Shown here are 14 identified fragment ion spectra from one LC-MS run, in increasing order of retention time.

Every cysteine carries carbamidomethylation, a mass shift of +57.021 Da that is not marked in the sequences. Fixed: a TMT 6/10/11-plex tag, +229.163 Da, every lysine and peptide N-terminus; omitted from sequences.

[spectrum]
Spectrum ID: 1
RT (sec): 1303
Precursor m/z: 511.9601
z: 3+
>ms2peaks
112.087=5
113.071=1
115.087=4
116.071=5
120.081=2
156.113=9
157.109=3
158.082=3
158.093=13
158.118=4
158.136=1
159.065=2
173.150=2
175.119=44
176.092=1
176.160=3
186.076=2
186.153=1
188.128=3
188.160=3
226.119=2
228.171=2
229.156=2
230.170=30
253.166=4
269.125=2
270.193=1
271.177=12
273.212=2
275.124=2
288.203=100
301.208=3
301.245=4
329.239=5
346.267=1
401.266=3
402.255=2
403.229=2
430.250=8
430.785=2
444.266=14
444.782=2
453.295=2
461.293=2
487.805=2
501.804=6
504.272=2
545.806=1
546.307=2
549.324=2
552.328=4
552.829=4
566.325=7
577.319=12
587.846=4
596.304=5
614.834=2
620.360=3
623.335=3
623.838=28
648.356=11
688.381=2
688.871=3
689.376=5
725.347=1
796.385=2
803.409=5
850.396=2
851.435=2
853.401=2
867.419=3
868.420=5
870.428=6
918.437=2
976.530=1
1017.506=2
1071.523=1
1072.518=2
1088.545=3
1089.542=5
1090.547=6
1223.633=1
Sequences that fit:
1. VDKSNEDLR	confident, 99%
Explained peaks: 175.119 = y1, 288.203 = y2, 403.229 = y3, 545.806 = y7^2+, 329.239 = b1, 444.266 = b2, 401.266 = b3^2+, 444.782 = b4^2+, 501.804 = b5^2+, 566.325 = b6^2+, 623.838 = b7^2+, 157.109 = y1-H2O, 158.093 = y1-NH3, 270.193 = y2-H2O, 271.177 = y2-NH3, 614.834 = b7-H2O^2+, 301.245 = a1, 688.381 = int. KSNE, 112.087 = immonium R-NH3, 230.170 = intact tag, 546.307 = y7^2+ 13C

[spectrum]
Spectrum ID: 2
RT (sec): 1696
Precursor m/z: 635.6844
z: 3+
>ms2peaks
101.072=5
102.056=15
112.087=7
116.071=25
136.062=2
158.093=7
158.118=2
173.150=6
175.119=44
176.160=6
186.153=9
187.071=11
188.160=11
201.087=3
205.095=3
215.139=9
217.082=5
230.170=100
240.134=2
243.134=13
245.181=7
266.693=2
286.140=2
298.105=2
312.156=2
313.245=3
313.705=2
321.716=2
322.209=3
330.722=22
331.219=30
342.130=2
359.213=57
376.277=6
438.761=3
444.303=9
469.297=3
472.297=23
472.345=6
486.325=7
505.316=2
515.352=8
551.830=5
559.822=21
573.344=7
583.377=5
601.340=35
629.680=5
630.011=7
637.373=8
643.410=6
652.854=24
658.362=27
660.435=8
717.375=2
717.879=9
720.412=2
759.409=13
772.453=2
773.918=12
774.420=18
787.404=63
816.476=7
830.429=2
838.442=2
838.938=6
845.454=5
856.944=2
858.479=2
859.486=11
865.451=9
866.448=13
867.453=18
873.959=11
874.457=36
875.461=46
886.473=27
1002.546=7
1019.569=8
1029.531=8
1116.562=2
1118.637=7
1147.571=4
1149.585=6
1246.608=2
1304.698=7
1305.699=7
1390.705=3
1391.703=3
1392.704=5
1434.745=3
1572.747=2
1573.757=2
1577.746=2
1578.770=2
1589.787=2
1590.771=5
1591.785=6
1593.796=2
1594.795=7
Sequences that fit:
1. ELESELDAEQKR	confident, 99%
Explained peaks: 175.119 = y1, 266.693 = y2^2+, 660.435 = y3, 330.722 = y3^2+, 1304.698 = y9, 652.854 = y9^2+, 717.375 = y10^2+, 773.918 = y11^2+, 359.213 = b1, 472.297 = b2, 601.340 = b3, 1116.562 = b8, 158.093 = y1-NH3, 515.352 = y2-NH3, 643.410 = y3-NH3, 322.209 = y3-NH3^2+, 772.453 = y4-NH3, 331.219 = a1, 444.303 = a2, 573.344 = a3, 629.680 = p-H2O^3+, 630.011 = p-NH3^3+, 101.072 = immonium Q, 102.056 = immonium E, 112.087 = immonium R-NH3, 230.170 = intact tag, 774.420 = y11^2+ 13C, 1305.699 = y9 13C

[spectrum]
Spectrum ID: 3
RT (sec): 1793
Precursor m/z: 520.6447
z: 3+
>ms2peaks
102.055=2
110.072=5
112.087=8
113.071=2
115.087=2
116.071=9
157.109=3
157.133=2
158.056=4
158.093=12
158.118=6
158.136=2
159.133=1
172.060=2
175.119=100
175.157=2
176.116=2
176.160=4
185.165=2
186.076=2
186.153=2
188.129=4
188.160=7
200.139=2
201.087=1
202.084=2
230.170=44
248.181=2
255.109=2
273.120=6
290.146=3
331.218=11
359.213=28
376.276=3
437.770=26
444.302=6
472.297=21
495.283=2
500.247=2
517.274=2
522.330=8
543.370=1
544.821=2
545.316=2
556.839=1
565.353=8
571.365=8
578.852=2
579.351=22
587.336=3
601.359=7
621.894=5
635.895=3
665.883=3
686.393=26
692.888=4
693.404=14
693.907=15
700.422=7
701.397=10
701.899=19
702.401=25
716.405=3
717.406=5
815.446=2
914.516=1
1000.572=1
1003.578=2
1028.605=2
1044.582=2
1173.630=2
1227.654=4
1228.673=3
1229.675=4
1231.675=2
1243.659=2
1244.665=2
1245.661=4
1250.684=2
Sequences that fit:
1. ELVDKNIDR	confident, 99%
Explained peaks: 175.119 = y1, 290.146 = y2, 517.274 = y4, 437.770 = y5^2+, 495.283 = y6^2+, 544.821 = y7^2+, 601.359 = y8^2+, 359.213 = b1, 472.297 = b2, 571.365 = b3, 686.393 = b4, 522.330 = b5^2+, 579.351 = b6^2+, 635.895 = b7^2+, 693.404 = b8^2+, 157.109 = y1-H2O, 158.093 = y1-NH3, 273.120 = y2-NH3, 500.247 = y4-NH3, 331.218 = a1, 444.302 = a2, 543.370 = a3, 587.336 = int. DKN, 700.422 = int. DKNI, 102.055 = immonium E, 112.087 = immonium R-NH3, 230.170 = intact tag, 693.907 = b8^2+ 13C

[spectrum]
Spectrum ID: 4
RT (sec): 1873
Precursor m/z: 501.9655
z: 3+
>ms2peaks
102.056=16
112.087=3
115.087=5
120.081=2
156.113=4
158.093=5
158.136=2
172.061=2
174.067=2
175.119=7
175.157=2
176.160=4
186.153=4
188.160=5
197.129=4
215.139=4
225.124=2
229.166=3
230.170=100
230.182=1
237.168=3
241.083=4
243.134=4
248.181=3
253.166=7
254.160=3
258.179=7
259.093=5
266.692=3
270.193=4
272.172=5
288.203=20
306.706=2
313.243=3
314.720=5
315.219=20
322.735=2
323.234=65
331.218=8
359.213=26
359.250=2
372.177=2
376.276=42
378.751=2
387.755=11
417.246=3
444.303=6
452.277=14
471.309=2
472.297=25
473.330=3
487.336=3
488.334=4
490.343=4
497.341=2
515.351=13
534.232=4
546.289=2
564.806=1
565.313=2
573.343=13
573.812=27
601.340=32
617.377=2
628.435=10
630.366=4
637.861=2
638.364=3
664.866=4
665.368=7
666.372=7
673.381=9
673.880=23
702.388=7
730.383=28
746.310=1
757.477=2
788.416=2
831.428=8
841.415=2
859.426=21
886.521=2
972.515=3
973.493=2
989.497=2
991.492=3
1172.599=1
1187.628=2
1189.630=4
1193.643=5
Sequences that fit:
1. ELEEELRK	confident, 98%
Explained peaks: 376.276 = y1, 266.692 = y2^2+, 323.234 = y3^2+, 387.755 = y4^2+, 452.277 = y5^2+, 573.343 = y7^2+, 359.213 = b1, 472.297 = b2, 601.340 = b3, 730.383 = b4, 859.426 = b5, 972.515 = b6, 564.806 = b7^2+, 359.250 = y1-NH3, 515.351 = y2-NH3, 258.179 = y2-NH3^2+, 628.435 = y3-NH3, 314.720 = y3-NH3^2+, 757.477 = y4-NH3, 378.751 = y4-H2O^2+, 886.521 = y5-NH3, 841.415 = b5-H2O, 331.218 = a1, 444.303 = a2, 702.388 = a4, 831.428 = a5, 215.139 = int. LE-CO, 225.124 = int. LE-H2O, 241.083 = int. EE-H2O, 243.134 = int. LE, 259.093 = int. EE, 270.193 = int. LR, 372.177 = int. LEE, 102.056 = immonium E, 112.087 = immonium R-NH3, 230.170 = intact tag

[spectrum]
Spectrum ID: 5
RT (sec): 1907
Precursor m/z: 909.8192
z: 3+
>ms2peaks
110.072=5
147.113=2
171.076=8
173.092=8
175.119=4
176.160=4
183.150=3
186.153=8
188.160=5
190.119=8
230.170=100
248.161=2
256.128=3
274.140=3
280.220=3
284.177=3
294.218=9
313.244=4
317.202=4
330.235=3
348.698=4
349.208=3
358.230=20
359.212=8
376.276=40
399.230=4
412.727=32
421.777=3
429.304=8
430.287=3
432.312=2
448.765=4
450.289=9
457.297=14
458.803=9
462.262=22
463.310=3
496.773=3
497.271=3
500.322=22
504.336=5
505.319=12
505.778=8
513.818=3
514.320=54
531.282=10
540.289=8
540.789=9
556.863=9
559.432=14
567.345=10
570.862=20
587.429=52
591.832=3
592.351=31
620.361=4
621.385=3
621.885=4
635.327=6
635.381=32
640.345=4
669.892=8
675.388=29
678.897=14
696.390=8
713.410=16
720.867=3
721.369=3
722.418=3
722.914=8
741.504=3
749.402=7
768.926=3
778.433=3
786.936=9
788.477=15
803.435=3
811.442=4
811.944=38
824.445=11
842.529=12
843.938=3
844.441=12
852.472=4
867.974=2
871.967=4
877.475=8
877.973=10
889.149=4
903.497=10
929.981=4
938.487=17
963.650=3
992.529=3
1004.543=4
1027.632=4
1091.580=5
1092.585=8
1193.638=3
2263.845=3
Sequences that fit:
1. KPGTGQLESSESTDLM(+15.99)SEK	confident, 99%
Explained peaks: 376.276 = y1, 505.319 = y2, 592.351 = y3, 852.472 = y5, 587.429 = b1, 294.218 = b1^2+, 741.504 = b3, 421.777 = b4^2+, 450.289 = b5^2+, 1027.632 = b6, 514.320 = b6^2+, 570.862 = b7^2+, 635.381 = b8^2+, 678.897 = b9^2+, 722.418 = b10^2+, 786.936 = b11^2+, 938.487 = b14^2+, 675.388 = y4-CH4SO, 788.477 = y5-CH4SO, 903.497 = y6-CH4SO, 1004.543 = y7-CH4SO, 1091.580 = y8-CH4SO, 669.892 = b9-H2O^2+, 713.410 = b10-H2O^2+, 871.967 = b13-H2O^2+, 929.981 = b14-NH3^2+, 559.432 = a1, 256.128 = int. PGT, 230.170 = intact tag

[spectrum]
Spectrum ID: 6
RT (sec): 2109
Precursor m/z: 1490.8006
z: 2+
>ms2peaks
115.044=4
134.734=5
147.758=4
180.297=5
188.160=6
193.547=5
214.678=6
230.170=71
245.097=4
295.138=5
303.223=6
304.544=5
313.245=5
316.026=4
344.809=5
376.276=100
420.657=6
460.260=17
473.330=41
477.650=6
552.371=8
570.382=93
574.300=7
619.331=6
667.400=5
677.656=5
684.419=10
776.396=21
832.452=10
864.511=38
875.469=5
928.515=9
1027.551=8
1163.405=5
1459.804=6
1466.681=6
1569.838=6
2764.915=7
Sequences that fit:
1. TEGGTTVTVKDDQVYPM(+15.99)NPPK	probable, 90%
Explained peaks: 376.276 = y1, 473.330 = y2, 570.382 = y3, 684.419 = y4, 928.515 = y6, 460.260 = b2, 574.300 = b4, 776.396 = b6, 875.469 = b7, 552.371 = y3-H2O, 667.400 = y4-NH3, 864.511 = y6-CH4SO, 303.223 = a1, 245.097 = int. PM(+15.99), 230.170 = intact tag

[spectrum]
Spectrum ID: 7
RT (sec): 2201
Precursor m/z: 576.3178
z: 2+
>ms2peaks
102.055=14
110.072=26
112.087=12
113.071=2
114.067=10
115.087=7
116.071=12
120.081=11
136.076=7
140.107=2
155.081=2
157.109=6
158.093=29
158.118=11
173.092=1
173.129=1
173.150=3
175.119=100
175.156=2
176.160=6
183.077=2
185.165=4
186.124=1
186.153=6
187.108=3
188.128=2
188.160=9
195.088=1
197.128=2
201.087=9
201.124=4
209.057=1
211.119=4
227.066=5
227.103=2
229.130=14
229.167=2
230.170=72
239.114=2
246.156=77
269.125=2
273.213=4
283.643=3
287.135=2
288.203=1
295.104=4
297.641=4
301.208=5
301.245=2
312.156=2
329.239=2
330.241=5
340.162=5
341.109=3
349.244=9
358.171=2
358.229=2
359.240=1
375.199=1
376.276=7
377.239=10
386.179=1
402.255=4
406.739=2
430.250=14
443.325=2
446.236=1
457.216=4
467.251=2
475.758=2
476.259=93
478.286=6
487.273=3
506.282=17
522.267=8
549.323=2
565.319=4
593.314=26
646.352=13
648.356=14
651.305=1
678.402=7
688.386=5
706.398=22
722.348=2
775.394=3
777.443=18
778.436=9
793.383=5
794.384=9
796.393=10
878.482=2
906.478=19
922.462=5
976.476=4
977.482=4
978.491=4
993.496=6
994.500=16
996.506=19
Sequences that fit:
1. FESLAEAR	confident, 99%
Explained peaks: 175.119 = y1, 246.156 = y2, 375.199 = y3, 446.236 = y4, 646.352 = y6, 775.394 = y7, 377.239 = b1, 506.282 = b2, 593.314 = b3, 706.398 = b4, 906.478 = b6, 157.109 = y1-H2O, 158.093 = y1-NH3, 229.130 = y2-NH3, 358.171 = y3-NH3, 688.386 = b4-H2O, 349.244 = a1, 478.286 = a2, 565.319 = a3, 678.402 = a4, 878.482 = a6, 173.092 = int. AE-CO, 173.129 = int. SL-CO, 183.077 = int. AE-H2O, 201.087 = int. AE, 201.124 = int. SL, 102.055 = immonium E, 112.087 = immonium R-NH3, 120.081 = immonium F, 230.170 = intact tag

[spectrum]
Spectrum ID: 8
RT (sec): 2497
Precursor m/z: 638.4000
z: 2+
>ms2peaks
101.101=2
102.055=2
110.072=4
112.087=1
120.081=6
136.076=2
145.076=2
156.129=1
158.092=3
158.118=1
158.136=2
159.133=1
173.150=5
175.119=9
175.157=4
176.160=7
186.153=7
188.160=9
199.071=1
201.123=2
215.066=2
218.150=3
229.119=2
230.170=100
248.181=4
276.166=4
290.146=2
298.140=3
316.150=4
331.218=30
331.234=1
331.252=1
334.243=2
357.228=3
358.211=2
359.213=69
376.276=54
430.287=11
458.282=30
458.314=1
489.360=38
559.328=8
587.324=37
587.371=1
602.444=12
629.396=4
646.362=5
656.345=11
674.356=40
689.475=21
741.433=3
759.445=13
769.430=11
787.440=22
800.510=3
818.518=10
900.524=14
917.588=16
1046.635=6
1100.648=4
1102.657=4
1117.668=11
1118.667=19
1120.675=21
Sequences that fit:
1. EVESILK	probable, 85%
2. EVESLIK	unlikely, 15%
Mass alone cannot separate the I and L versions.
Explained peaks (first sequence): 376.276 = y1, 489.360 = y2, 602.444 = y3, 689.475 = y4, 818.518 = y5, 917.588 = y6, 359.213 = b1, 458.282 = b2, 587.324 = b3, 674.356 = b4, 787.440 = b5, 900.524 = b6, 800.510 = y5-H2O, 656.345 = b4-H2O, 769.430 = b5-H2O, 331.218 = a1, 430.287 = a2, 559.328 = a3, 646.362 = a4, 759.445 = a5, 629.396 = p-H2O^2+, 201.123 = int. SI, 229.119 = int. VE, 298.140 = int. VES-H2O, 316.150 = int. VES, 102.055 = immonium E, 230.170 = intact tag

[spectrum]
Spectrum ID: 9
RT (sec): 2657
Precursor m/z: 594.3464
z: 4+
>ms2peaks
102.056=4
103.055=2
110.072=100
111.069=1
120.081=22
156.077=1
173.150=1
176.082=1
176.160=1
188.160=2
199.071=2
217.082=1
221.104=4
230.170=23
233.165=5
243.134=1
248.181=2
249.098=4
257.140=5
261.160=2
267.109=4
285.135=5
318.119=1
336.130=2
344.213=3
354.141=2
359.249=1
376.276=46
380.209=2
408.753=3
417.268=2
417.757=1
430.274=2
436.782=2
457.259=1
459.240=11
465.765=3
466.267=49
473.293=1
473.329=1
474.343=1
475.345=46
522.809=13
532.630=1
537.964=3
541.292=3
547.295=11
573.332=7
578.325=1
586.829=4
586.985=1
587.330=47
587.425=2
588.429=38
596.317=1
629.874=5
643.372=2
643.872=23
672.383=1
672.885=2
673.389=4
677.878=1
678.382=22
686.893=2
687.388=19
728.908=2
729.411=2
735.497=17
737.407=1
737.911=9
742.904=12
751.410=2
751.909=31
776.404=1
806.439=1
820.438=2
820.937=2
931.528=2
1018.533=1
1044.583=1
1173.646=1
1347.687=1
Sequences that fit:
1. NDKDIELSEHFLVK	confident, 99%
Explained peaks: 376.276 = y1, 475.345 = y2, 588.429 = y3, 735.497 = y4, 436.782 = y5^2+, 344.213 = b1, 459.240 = b2, 408.753 = b3^2+, 931.528 = b4, 466.267 = b4^2+, 522.809 = b5^2+, 1173.646 = b6, 587.330 = b6^2+, 643.872 = b7^2+, 687.388 = b8^2+, 751.909 = b9^2+, 820.438 = b10^2+, 547.295 = b10^3+, 596.317 = b11^3+, 359.249 = y1-NH3, 457.259 = b4-H2O^2+, 578.325 = b6-H2O^2+, 678.382 = b8-H2O^2+, 742.904 = b9-H2O^2+, 199.071 = int. SE-H2O, 217.082 = int. SE, 233.165 = int. FL-CO, 243.134 = int. IE, 249.098 = int. EH-H2O, 257.140 = int. HF-CO, 261.160 = int. FL, 267.109 = int. EH, 285.135 = int. HF, 336.130 = int. SEH-H2O, 354.141 = int. SEH, 473.293 = int. DK, 102.056 = immonium E, 110.072 = immonium H, 120.081 = immonium F, 230.170 = intact tag, 820.937 = b10^2+ 13C

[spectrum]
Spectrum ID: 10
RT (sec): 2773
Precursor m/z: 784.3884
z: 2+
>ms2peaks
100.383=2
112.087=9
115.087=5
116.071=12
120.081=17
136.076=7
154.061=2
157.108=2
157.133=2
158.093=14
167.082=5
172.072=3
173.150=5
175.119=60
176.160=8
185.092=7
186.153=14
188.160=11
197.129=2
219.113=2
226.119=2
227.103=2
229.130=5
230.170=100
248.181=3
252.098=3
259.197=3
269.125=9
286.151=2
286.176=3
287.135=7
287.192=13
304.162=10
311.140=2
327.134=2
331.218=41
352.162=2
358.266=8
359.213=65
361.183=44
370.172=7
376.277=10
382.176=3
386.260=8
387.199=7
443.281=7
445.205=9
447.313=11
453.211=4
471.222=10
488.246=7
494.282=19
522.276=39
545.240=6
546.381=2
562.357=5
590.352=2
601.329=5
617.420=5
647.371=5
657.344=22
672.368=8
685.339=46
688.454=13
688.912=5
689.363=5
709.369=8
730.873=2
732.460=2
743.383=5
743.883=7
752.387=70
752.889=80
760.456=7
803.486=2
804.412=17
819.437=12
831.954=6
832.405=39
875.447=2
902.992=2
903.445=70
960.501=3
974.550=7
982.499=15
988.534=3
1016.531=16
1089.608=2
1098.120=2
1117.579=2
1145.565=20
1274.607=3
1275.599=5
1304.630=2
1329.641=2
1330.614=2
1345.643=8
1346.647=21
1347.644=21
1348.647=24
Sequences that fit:
1. EYYFAITM(+15.99)ER	confident, 99%
Explained peaks: 175.119 = y1, 304.162 = y2, 359.213 = b1, 522.276 = b2, 685.339 = b3, 832.405 = b4, 903.445 = b5, 1016.531 = b6, 1117.579 = b7, 157.108 = y1-H2O, 158.093 = y1-NH3, 286.151 = y2-H2O, 287.135 = y2-NH3, 387.199 = y3-CH4SO, 488.246 = y4-CH4SO, 601.329 = y5-CH4SO, 672.368 = y6-CH4SO, 819.437 = y7-CH4SO, 982.499 = y8-CH4SO, 1145.565 = y9-CH4SO, 331.218 = a1, 494.282 = a2, 657.344 = a3, 804.412 = a4, 875.447 = a5, 988.534 = a6, 752.387 = p-CH4SO^2+, 286.176 = int. AIT, 382.176 = int. YFA, 545.240 = int. YYFA, 112.087 = immonium R-NH3, 120.081 = immonium F, 136.076 = immonium Y, 230.170 = intact tag, 752.889 = p-CH4SO^2+ 13C
Probably mixed in: GVGFGLVDSEKDAAVAK (3+), giving 376.277 = y1, 386.260 = b2, 443.281 = b3, 447.313 = y2, 546.381 = y3, 590.352 = b4, 617.420 = y4, 647.371 = b5, 688.454 = y5, 760.456 = b6, 803.486 = y6, 974.550 = b8

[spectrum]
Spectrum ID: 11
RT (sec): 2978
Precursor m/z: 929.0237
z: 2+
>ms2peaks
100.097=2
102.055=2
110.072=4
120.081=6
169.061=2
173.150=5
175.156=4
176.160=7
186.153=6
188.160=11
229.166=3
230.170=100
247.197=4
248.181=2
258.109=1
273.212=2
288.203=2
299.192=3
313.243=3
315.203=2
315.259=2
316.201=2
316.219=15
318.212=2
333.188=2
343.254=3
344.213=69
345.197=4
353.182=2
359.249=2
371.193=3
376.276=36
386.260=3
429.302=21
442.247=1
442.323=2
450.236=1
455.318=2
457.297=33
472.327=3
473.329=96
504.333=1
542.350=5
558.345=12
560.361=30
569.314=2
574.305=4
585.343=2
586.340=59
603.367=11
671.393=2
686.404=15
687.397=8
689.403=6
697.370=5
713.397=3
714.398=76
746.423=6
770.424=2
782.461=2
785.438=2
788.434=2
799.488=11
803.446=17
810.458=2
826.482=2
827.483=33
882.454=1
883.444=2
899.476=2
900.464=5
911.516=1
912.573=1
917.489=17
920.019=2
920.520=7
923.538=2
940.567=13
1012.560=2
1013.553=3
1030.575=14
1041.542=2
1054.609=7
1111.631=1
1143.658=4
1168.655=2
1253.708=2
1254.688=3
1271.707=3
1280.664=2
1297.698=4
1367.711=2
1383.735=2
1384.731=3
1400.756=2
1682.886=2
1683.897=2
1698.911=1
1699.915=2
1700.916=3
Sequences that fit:
1. NLEQILNGGESPK	probable, 90%
Explained peaks: 376.276 = y1, 473.329 = y2, 560.361 = y3, 689.403 = y4, 746.423 = y5, 803.446 = y6, 917.489 = y7, 1030.575 = y8, 1143.658 = y9, 1271.707 = y10, 1400.756 = y11, 344.213 = b1, 457.297 = b2, 586.340 = b3, 714.398 = b4, 827.483 = b5, 940.567 = b6, 1054.609 = b7, 1111.631 = b8, 1168.655 = b9, 1297.698 = b10, 1384.731 = b11, 359.249 = y1-NH3, 455.318 = y2-H2O, 542.350 = y3-H2O, 671.393 = y4-H2O, 785.438 = y6-H2O, 899.476 = y7-H2O, 900.464 = y7-NH3, 1012.560 = y8-H2O, 1013.553 = y8-NH3, 1253.708 = y10-H2O, 1254.688 = y10-NH3, 1383.735 = y11-NH3, 569.314 = b3-NH3, 697.370 = b4-NH3, 810.458 = b5-NH3, 923.538 = b6-NH3, 1280.664 = b10-NH3, 1367.711 = b11-NH3, 316.219 = a1, 429.302 = a2, 558.345 = a3, 686.404 = a4, 799.488 = a5, 912.573 = a6, 920.019 = p-H2O^2+, 920.520 = p-NH3^2+, 258.109 = int. EQ, 353.182 = int. LEQ-H2O, 371.193 = int. LEQ, 102.055 = immonium E, 230.170 = intact tag

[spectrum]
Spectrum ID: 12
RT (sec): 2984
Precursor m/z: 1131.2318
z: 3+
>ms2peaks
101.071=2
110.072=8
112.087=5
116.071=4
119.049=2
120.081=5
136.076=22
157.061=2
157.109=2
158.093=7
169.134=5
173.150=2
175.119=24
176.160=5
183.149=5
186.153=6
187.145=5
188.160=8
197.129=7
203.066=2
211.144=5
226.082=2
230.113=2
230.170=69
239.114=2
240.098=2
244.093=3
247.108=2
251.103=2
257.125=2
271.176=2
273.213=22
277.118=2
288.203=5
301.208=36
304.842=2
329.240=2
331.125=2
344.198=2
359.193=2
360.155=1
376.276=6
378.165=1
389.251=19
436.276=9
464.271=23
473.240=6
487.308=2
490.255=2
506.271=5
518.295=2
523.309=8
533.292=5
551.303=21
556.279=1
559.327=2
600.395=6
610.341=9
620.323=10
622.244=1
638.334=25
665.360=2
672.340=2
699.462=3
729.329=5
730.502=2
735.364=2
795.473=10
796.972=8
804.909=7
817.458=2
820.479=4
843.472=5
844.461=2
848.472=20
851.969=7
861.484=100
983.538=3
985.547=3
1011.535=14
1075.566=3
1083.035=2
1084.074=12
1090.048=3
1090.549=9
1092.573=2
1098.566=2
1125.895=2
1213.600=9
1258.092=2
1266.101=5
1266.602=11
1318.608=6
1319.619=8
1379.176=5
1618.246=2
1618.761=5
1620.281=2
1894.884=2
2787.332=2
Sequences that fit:
1. AYSSPLYSDQQYAVSAANRNDPVFETLR	confident, 99%
Explained peaks: 175.119 = y1, 288.203 = y2, 389.251 = y3, 518.295 = y4, 665.360 = y5, 861.484 = y7, 1090.549 = y9, 1090.048 = y19^2+, 301.208 = b1, 464.271 = b2, 551.303 = b3, 638.334 = b4, 848.472 = b6, 1011.535 = b7, 1098.566 = b8, 1213.600 = b9, 1266.101 = b21^2+, 157.109 = y1-H2O, 158.093 = y1-NH3, 271.176 = y2-NH3, 843.472 = y7-H2O, 844.461 = y7-NH3, 672.340 = y11-NH3^2+, 533.292 = b3-H2O, 620.323 = b4-H2O, 273.213 = a1, 436.276 = a2, 523.309 = a3, 610.341 = a4, 820.479 = a6, 983.538 = a7, 169.134 = int. PV-CO, 183.149 = int. PL-CO, 197.129 = int. PV, 203.066 = int. SD, 211.144 = int. PL, 230.113 = int. SAA, 244.093 = int. DQ, 251.103 = int. YS, 257.125 = int. QQ, 277.118 = int. FE, 331.125 = int. SDQ, 344.198 = int. PVF, 360.155 = int. FET-H2O, 378.165 = int. FET, 473.240 = int. PVFE, 101.071 = immonium Q, 112.087 = immonium R-NH3, 120.081 = immonium F, 136.076 = immonium Y, 230.170 = intact tag, 1266.602 = b21^2+ 13C

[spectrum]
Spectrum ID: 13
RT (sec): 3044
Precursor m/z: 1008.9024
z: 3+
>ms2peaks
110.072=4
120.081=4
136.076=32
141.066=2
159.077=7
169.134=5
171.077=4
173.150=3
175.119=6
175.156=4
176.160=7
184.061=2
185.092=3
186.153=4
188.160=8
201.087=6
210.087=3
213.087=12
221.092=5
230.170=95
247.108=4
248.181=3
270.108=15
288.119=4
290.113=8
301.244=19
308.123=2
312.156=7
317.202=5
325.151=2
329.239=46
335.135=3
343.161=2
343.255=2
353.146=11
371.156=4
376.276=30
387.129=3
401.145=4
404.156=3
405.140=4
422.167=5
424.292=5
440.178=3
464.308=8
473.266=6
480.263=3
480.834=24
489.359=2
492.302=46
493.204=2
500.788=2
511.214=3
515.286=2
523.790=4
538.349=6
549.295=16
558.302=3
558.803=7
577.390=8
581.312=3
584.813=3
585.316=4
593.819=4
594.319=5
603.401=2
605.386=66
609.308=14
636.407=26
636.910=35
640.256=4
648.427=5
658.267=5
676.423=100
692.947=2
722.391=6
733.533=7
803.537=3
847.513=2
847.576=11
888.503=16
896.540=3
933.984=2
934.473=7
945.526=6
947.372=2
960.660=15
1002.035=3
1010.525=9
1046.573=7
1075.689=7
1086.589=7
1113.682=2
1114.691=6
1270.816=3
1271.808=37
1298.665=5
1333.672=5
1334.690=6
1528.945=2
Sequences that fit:
1. VYLAPDGTSAEYGSIPVDINKK	confident, 99%
Explained peaks: 376.276 = y1, 733.533 = y2, 847.576 = y3, 424.292 = y3^2+, 960.660 = y4, 480.834 = y4^2+, 1075.689 = y5, 538.349 = y5^2+, 1271.808 = y7, 636.407 = y7^2+, 692.947 = y8^2+, 1528.945 = y10, 329.239 = b1, 492.302 = b2, 605.386 = b3, 676.423 = b4, 888.503 = b6, 945.526 = b7, 1046.573 = b8, 1333.672 = b11, 301.244 = a1, 464.308 = a2, 577.390 = a3, 648.427 = a4, 141.066 = int. GT-H2O, 159.077 = int. GT, 185.092 = int. PD-CO, 201.087 = int. AE, 213.087 = int. PD, 221.092 = int. YG, 270.108 = int. PDG, 288.119 = int. SAE, 290.113 = int. YGS-H2O, 308.123 = int. YGS, 312.156 = int. PVD, 343.161 = int. DIN, 371.156 = int. PDGT, 896.540 = int. PVDINK, 136.076 = immonium Y, 230.170 = intact tag, 636.910 = y7^2+ 13C

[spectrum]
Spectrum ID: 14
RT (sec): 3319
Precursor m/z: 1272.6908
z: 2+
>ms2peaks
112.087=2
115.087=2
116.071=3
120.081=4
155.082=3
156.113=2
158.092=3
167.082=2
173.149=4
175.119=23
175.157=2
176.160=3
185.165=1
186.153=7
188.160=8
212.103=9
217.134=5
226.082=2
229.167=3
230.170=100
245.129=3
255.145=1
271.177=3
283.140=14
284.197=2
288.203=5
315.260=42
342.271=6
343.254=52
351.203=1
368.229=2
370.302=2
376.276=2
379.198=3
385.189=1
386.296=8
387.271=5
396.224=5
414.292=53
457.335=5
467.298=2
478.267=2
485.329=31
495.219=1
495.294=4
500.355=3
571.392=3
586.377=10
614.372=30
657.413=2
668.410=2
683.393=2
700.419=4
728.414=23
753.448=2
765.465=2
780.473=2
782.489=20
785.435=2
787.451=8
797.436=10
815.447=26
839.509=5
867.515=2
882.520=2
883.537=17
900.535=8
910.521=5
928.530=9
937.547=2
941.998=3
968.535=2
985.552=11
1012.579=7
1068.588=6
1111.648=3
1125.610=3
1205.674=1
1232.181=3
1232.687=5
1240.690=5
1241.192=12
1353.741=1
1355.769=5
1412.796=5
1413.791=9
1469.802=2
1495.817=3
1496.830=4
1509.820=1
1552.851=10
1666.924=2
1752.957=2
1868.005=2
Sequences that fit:
1. IAAENSIGM(+15.99)GPFVETPNALVIR	confident, 99%
Explained peaks: 175.119 = y1, 288.203 = y2, 387.271 = y3, 500.355 = y4, 571.392 = y5, 782.489 = y7, 883.537 = y8, 1012.579 = y9, 1111.648 = y10, 1355.769 = y12, 1412.796 = y13, 343.254 = b1, 414.292 = b2, 485.329 = b3, 614.372 = b4, 728.414 = b5, 815.447 = b6, 928.530 = b7, 985.552 = b8, 158.092 = y1-NH3, 271.177 = y2-NH3, 668.410 = y6-NH3, 765.465 = y7-NH3, 1552.851 = y15-CH4SO, 1752.957 = y17-CH4SO, 797.436 = b6-H2O, 910.521 = b7-H2O, 1068.588 = b9-CH4SO, 1125.610 = b10-CH4SO, 315.260 = a1, 386.296 = a2, 457.335 = a3, 586.377 = a4, 700.419 = a5, 787.451 = a6, 900.535 = a7, 1240.690 = p-CH4SO^2+, 155.082 = int. GP, 212.103 = int. PN, 217.134 = int. PF-CO, 245.129 = int. PF, 283.140 = int. PNA, 284.197 = int. ALV, 396.224 = int. PNAL, 495.294 = int. PNALV, 112.087 = immonium R-NH3, 120.081 = immonium F, 230.170 = intact tag, 1241.192 = p-CH4SO^2+ 13C

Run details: Species of origin: Mus musculus. Recorded for this sample: strain: C57BL/6 background; material: tibialis anterior muscle; health: mixed: healthy and Duchenne muscular dystrophy models; time: 80 weeks of age; multiplexed genotypes: wild type, mdx, mdx52 (3 mice each); fraction: IEF fraction 48. The proteins underwent trypsin digestion. Instrument and fragmentation method: Q Exactive, HCD.